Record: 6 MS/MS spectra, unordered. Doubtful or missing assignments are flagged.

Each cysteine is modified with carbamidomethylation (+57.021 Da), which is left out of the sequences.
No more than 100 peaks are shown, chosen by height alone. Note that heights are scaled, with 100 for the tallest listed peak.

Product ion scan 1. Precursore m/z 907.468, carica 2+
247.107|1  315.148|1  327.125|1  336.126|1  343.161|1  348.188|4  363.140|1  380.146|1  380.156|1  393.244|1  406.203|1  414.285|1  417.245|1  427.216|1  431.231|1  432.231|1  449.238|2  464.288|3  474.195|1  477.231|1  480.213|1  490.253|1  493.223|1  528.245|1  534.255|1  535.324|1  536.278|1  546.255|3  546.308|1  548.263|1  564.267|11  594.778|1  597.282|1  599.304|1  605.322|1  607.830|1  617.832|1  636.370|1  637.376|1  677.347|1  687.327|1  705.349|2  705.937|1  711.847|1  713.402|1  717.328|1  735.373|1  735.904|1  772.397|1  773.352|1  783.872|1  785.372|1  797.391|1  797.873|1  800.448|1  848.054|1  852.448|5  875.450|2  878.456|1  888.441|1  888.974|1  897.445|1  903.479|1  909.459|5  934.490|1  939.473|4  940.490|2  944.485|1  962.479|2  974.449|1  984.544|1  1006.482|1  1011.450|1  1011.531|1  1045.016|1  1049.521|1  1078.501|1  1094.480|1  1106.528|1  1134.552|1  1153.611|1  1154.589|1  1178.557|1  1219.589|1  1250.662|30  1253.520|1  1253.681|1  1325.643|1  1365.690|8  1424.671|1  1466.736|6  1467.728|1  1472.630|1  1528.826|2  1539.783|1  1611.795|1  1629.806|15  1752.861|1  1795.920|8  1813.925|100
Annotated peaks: 348.19 b3; 380.15 int YTD; 393.24 y3; 427.22 int DPK[+86.0368]; 431.23 b4-18; 449.24 b4; 464.29 y4; 535.32 y5; 546.26 b5-18; 564.27 b5; 636.37 y6; 852.45 y8; 875.45 b7; 934.49 a8; 939.47 y9; 944.49 b8-18; 962.48 b8; 1049.52 b9; 1153.61 y10; 1178.56 b10; 1250.66 y11; 1365.69 y12; 1466.74 y13; 1467.73 y13+i; 1611.80 y14-18; 1629.81 y14; 1813.93 parent
Sequence: ALYTDPK[+86.0368]SSETAAFVK
Probability correct: 0.90
Next best: none in contention
Formula: C82H128N18O28
Theoretical neutral mass: 1812.9145 Da
Share of listed intensity explained: 78%
Bonds covered: 12 of 15
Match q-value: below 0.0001
Protein: Retinoid-inducible serine carboxypeptidase (Scpep1, Q920A5)
Protein positions: 401-416
Protein's organism: Mus musculus
Order not shown by the fragments: A1-L2, F14-K16

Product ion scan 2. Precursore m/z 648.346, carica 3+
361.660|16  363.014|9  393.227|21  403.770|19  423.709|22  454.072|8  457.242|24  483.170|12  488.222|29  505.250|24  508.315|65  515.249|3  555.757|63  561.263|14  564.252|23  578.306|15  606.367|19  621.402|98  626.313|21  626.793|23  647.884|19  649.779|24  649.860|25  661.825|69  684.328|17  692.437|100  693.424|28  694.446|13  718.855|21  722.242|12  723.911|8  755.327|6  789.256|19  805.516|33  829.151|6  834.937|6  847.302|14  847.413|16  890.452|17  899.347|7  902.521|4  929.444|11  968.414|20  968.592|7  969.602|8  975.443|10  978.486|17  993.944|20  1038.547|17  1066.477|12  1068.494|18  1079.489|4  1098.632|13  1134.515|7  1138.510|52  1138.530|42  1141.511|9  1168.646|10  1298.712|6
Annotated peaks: 423.71 b7^2; 488.22 b8^2; 508.32 y3; 621.40 y4; 626.31 b10^2; 661.83 b11^2; 692.44 y5; 805.52 y6; 847.41 b14-17^2; 968.59 y7; 969.60 y7+i; 975.44 b8; 1138.51 b9; 1168.65 y9
Sequence: M[+15.9949]KQELEAEYLAIFKK[+86.0368]
Probability correct: 0.45
Next best: M[+15.9949]KQELEAEYLAIFK[+86.0368]K 0.40
Localization is not certain.

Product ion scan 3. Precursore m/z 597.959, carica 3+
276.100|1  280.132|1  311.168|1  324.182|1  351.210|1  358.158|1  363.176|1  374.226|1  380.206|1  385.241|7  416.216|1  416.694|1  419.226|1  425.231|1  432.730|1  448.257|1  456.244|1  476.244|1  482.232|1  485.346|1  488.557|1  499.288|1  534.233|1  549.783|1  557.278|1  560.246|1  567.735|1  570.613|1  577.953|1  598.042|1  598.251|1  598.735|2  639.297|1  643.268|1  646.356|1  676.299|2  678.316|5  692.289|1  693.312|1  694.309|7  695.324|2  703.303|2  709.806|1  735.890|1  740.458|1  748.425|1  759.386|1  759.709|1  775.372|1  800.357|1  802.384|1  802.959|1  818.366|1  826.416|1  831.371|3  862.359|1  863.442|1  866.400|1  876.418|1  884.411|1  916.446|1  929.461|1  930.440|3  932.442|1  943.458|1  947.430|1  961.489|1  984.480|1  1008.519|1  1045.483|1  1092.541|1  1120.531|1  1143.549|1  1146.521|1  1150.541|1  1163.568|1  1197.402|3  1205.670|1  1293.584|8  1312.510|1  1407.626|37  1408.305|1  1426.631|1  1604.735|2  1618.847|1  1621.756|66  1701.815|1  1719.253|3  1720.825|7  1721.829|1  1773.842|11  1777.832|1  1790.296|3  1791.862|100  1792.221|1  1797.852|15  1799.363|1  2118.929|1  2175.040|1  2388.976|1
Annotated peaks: 385.24 b3; 482.23 y4; 499.29 b4; 646.36 b5; 802.38 y13-18^2; 1146.52 y10; 1293.58 y11; 1407.63 y12; 1604.74 y13-17; 1621.76 y13; 1720.83 y14; 1721.83 y14+i; 1791.86 parent
Sequence: AVK[+86.0368]NFSDVHPEYGSR
Probability correct: 0.40
Next best: none in contention

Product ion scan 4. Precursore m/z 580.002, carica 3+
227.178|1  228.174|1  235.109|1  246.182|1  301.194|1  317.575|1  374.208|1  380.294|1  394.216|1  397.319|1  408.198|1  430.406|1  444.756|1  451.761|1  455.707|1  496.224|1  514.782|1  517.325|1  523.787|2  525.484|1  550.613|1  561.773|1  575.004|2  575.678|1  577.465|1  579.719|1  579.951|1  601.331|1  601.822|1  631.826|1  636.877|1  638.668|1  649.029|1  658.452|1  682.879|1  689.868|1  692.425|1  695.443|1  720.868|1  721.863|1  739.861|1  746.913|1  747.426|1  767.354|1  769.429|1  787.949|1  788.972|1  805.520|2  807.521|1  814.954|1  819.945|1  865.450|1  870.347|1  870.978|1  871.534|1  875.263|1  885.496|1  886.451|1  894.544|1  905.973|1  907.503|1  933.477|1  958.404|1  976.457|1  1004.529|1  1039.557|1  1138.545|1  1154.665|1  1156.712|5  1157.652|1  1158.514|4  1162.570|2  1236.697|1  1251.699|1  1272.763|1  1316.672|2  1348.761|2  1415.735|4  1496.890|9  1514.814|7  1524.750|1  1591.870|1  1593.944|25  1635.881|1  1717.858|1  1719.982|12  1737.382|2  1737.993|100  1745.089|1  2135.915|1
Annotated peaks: 246.18 y2; 514.78 b9-18^2; 523.79 b9^2; 631.83 b11-18^2; 746.91 b13^2; 805.52 y7; 933.48 b8; 1156.71 y9; 1496.89 y12; 1593.94 y13; 1737.99 parent
Sequence: GSPPKDK[+86.0368]HLFSVLVK
Probability correct: 0.70
Next best: GSPPK[+86.0368]DKHLFSVLVK 0.15
Localization is not certain.
Protein: Chitinase-like protein 3 (Chil3, O35744)
Protein positions: 146-160
Protein's organism: Mus musculus

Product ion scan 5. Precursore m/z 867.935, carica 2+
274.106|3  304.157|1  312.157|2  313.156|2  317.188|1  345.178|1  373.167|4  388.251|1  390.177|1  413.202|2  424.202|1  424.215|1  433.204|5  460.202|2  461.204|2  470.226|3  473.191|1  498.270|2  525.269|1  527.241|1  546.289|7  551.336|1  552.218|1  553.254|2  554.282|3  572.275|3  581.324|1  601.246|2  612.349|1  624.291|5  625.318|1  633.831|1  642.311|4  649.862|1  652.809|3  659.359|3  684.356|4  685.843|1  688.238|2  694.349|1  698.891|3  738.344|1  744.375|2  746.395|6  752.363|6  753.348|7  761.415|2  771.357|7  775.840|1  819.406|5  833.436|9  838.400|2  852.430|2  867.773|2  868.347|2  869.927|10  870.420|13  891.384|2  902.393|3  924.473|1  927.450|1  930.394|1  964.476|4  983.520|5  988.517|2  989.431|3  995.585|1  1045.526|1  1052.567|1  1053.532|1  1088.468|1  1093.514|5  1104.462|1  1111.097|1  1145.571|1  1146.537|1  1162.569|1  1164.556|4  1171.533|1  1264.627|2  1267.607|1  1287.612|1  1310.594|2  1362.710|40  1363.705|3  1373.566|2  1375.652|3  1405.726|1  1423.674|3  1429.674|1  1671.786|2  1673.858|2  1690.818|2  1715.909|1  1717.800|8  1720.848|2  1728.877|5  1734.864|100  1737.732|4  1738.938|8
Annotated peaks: 274.11 b3; 304.16 y2; 312.16 int DVP; 345.18 a4; 373.17 b4; 413.20 int TDVP; 424.22 y7-18^2; 470.23 b5; 498.27 int PK[+86.0368]W; 684.36 b6; 752.36 y6; 852.43 b7-18; 870.42 b7; 983.52 b8; 1053.53 b9-17; 1362.71 y10; 1363.71 y10+i; 1734.86 parent
Sequence: GTDVPK[+86.0368]WISIM[+15.9949]TER
Probability correct: 0.90
Next best: none in contention
Formula: C76H123N19O25S
Theoretical neutral mass: 1733.8658 Da
Share of listed intensity explained: 48%
Bonds covered: 7 of 13
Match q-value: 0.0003
Protein: Annexin A2 (Anxa2, P07356)
Protein positions: 207-220
Protein's organism: Mus musculus
Order not shown by the fragments: G1-D3, S9-T12, E13-R14

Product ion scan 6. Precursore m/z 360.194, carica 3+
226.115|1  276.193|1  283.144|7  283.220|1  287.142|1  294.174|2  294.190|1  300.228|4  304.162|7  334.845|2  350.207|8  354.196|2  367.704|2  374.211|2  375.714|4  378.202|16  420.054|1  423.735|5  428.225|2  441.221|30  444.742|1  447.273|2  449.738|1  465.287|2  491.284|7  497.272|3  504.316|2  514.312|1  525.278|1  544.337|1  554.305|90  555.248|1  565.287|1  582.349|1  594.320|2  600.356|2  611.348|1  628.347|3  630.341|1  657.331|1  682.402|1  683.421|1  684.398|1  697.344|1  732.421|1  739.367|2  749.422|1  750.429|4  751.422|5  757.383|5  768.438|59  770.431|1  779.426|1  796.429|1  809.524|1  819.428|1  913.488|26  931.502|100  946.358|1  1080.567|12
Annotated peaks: 283.14 a2; 304.16 y2; 350.21 int YK[+86.0368]-28; 375.71 y5-18^2; 378.20 int YK[+86.0368]; 441.22 y3; 491.28 int YK[+86.0368]L; 497.27 a3; 554.31 y4; 628.35 int YK[+86.0368]LH; 750.43 y5-18; 768.44 y5; 913.49 y6-18; 931.50 y6
Sequence: FYK[+86.0368]LHER
Probability correct: 0.90
Next best: none in contention
Formula: C51H75N13O13
Theoretical neutral mass: 1077.5607 Da
Share of listed intensity explained: 81%
Bonds covered: 5 of 6
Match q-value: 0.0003
Order not shown by the fragments: E6-R7

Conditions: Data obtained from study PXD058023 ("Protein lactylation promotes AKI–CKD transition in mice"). Sample origin: Mus musculus. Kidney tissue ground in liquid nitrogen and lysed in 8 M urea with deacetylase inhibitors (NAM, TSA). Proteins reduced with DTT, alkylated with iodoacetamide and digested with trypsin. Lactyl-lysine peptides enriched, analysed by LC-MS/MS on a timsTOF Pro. The digesting enzyme was trypsin. Acquisition was done on timsTOF Pro. Multiply charged fragments may be listed at their singly charged m/z, since the data were charge-deconvoluted.